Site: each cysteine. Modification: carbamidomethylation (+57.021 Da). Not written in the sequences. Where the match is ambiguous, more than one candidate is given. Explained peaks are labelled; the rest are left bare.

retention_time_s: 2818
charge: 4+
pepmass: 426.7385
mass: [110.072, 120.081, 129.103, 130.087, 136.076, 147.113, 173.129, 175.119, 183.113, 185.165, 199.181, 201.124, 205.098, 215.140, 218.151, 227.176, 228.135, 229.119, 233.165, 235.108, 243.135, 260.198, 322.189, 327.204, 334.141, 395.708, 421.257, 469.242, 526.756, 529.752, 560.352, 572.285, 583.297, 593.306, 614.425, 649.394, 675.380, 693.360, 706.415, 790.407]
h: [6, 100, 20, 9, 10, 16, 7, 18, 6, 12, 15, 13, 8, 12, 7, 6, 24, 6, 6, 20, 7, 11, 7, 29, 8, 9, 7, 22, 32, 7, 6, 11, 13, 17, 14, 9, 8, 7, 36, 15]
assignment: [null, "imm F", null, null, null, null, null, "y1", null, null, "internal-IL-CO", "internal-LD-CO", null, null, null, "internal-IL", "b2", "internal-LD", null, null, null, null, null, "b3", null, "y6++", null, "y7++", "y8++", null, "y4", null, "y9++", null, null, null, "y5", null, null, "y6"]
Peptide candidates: {"LNVVILDFDDEKKR": "probable", "INVVILDFDDEKKR": "unlikely"}
The sequence fits with Ile and with Leu.
Modified residues: none; Chemical formula: C76H126N20O24; Explained intensity: 53%; Backbone bonds with an ion: 9 of 13; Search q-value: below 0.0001; Stretches of unproven order: L1-N2, V4-I5, E11-K13

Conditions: Sample details: organism: mouse cecal microbiota; treatment: 100% U-13C glucose labelling; medium: deoxygenated M9 medium with 0.3 g/L sodium thioglycolate; setting: anaerobic incubation. Protein cleavage by trypsin. Mass spectrometer: Orbitrap Fusion Lumos. Fragmentation method: HCD.